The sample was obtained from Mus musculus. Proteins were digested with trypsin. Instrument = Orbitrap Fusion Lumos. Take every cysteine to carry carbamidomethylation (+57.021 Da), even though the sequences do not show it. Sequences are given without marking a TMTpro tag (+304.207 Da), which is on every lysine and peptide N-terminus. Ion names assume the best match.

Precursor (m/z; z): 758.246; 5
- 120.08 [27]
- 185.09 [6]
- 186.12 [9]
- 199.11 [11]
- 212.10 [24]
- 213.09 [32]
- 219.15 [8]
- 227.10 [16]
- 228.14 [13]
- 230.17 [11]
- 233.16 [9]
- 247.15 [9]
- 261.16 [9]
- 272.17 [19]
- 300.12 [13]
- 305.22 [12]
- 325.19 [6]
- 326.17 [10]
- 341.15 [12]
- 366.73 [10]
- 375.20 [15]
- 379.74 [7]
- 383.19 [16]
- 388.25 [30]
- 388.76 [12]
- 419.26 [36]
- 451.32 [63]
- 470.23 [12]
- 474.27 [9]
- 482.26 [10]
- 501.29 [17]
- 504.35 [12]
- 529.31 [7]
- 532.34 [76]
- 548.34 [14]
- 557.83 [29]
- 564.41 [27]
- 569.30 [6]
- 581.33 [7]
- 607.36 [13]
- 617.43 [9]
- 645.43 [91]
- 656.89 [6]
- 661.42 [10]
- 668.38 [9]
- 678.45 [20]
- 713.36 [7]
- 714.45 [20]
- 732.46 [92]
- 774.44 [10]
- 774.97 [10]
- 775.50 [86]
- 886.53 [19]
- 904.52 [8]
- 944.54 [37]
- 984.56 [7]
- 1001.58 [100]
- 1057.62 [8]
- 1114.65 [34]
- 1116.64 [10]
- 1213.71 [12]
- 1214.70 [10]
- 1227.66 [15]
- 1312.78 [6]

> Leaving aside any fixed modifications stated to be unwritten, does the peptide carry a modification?
None to report.

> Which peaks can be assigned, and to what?
b4 (732.46) | b3 (645.43) | y4 (775.50) | b2 (532.34) | y1 (451.32) | b6 (944.54) | b1 (419.26) | b8 (1114.65) | int PD (213.09) | F immonium (120.08) | y2 (564.41) | int PN (212.10) | y3 (678.45) | b4-18 (714.45) | y5-18 (886.53) | int PDLG (383.19) | int PE (227.10) | int FLN (375.20) | int KD (548.34) | int SPD (300.12) | int LN (228.14) | a2 (504.35) | tag ion (305.22) | b9 (1213.71) | int PEN (341.15) | int PE-28 (199.11) | int PDL (326.17) | int PDLGV (482.26) | y3-17 (661.42) | int KDPE (774.44) | y8(2+) (774.97) | y7 (1116.64) | int VF (247.15) | int VFLN (474.27) | int FL-28 (233.16) | int FL (261.16) | a3 (617.43) | int VF-28 (219.15) | b7 (1057.62) | int PDLGVV (581.33) | y4-17(2+) (379.74) | int SP (185.09) | b10 (1312.78) | int PNI (325.19)

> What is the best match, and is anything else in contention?
NLISPDLGVVFLNVPENLKDPEPNIK - near certain

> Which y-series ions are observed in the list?
y1, y2, y3, y4, y7 and y8.